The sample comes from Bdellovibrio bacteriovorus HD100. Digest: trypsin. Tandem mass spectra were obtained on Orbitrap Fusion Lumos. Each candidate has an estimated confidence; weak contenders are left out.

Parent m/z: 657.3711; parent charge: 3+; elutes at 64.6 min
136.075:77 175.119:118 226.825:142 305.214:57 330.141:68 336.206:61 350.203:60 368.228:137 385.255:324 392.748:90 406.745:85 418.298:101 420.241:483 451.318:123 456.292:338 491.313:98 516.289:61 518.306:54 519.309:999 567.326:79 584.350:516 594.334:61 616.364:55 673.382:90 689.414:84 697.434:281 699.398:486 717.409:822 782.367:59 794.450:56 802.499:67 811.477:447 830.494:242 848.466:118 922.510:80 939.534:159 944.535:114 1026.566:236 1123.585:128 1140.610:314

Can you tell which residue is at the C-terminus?
Arginine [R].

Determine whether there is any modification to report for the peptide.
Yes, modified as follows: a TMTpro tag on the N-terminus.

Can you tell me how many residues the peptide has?
Its length is 15 residues.

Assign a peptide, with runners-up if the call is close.
[TMTpro]-DVPTINSQNIQAPLR
Confidence in the match: 0.99

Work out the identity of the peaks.
y1 at 175.119 | y3 at 385.255 | y4 at 456.292 | y5 at 584.350 | y6 at 697.434 | y7 at 811.477 | y8 at 939.534 | y9 at 1026.566 | y10 at 1140.610 | b1 at 420.241 | b2 at 519.309 | b3 at 616.364 | b4 at 717.409 | b5 at 830.494 | b6 at 944.535 | y3-NH3 at 368.228 | y5-NH3 at 567.326 | y7-NH3 at 794.450 | y8-NH3 at 922.510 | y10-NH3 at 1123.585 | b4-H2O at 699.398 | a2 at 491.313 | a4 at 689.414 | a5 at 802.499 | NSQ internal at 330.141 | tag ion at 305.214

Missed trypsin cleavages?
No site was missed.

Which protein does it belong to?
Lipoprotein (Bd1443, Q6MN20), residues 28 to 42.

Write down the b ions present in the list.
b1, b2, b3, b4, b5 and b6.